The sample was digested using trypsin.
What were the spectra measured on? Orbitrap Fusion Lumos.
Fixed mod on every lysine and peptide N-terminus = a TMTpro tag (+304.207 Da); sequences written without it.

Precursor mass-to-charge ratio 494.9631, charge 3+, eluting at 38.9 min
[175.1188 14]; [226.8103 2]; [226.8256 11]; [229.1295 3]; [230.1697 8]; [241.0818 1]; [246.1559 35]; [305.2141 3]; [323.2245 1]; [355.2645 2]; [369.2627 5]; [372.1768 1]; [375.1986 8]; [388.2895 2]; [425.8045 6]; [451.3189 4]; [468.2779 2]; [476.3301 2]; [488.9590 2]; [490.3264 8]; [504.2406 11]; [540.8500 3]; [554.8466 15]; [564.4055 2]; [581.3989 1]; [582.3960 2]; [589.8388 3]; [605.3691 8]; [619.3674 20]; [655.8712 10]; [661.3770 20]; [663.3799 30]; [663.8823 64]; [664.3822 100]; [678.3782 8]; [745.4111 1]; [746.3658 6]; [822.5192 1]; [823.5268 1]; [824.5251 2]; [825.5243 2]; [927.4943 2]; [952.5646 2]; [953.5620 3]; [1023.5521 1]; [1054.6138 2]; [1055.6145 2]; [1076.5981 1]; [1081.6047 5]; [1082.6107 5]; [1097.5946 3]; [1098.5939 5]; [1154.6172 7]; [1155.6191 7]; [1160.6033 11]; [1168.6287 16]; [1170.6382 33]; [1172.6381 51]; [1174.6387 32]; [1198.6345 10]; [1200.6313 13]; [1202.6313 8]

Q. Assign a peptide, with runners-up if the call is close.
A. KLEEEAR
Posterior probability: 99%

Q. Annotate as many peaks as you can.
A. y1 (175.12); y2 (246.16); y3 (375.20); y4 (504.24); y6 (746.37); b1^2 (369.26); b2^2 (425.80); b3^2 (490.33); b4^2 (554.85); b5^2 (619.37); y2-17 (229.13); prec-18^3 (488.96); int. LEE (372.18); tag ion (305.21)

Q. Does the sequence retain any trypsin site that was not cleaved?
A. The chain stayed uncut after K1, which makes 1.

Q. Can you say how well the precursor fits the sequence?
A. The theoretical m/z is 494.9639, which gives an error of -1.6 ppm.

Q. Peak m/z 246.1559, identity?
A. The peak at m/z 246.1559 comes from y2, that is, the last 2 residues (AR), charge 1+.